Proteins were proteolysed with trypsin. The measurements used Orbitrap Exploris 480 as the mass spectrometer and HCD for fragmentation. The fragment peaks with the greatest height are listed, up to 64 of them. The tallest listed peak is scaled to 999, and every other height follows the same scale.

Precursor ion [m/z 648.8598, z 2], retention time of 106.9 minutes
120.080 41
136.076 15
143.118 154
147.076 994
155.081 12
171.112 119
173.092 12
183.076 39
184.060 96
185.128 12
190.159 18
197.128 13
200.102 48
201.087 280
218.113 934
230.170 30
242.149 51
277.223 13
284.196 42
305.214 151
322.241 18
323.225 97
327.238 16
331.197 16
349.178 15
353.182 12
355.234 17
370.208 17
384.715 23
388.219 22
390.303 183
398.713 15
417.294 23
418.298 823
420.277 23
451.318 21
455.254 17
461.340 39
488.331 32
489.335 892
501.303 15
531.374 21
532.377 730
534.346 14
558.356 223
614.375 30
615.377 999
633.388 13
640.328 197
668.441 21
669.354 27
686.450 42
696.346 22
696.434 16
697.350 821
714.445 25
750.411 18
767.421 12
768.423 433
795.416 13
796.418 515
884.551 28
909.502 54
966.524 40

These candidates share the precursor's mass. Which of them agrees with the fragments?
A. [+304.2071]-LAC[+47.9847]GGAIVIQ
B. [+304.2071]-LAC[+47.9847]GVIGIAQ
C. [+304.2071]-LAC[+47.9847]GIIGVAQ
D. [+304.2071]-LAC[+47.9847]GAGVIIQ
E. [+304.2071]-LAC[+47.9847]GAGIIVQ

[+304.2071]-LAC[+47.9847]GVIGIAQ, candidate B. Tally of matched b and y ions: 5 for A, 12 for B, 6 for C, 5 for D and 5 for E.

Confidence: 90%
Annotated peaks:
147.076 → y1
218.113 → y2
489.335 → b2
418.298 → b1
697.350 → b4
796.418 → b5
768.423 → a5
201.087 → y2-NH3
640.328 → b3
390.303 → a1
143.118 → internal-IG-CO
305.214 → cleaved tag
171.112 → internal-IG
909.502 → b6
242.149 → internal-GIA
200.102 → y2-H2O
284.196 → internal-IGI
966.524 → b7
461.340 → a2
669.354 → a4
388.219 → y4
370.208 → y4-H2O
355.234 → internal-IGIA
331.197 → y3
501.303 → y5
185.128 → internal-IA